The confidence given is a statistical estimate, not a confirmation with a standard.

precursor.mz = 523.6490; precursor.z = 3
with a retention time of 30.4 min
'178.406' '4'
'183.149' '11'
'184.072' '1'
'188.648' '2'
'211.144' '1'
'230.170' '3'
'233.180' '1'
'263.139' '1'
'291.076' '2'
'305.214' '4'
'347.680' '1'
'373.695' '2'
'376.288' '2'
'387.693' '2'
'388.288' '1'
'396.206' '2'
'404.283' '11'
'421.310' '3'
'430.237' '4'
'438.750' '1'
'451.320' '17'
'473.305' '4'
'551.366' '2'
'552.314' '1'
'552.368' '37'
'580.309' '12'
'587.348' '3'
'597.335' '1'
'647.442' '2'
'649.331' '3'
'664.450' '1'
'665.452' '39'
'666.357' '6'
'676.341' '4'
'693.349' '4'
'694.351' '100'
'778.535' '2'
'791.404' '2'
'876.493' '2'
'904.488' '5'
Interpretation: not identified

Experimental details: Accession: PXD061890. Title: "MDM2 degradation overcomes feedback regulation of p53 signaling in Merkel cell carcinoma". Derived from Homo sapiens. The protein sample was treated with trypsin for digestion. Recorded with HCD fragmentation (instrument: Orbitrap Fusion Lumos).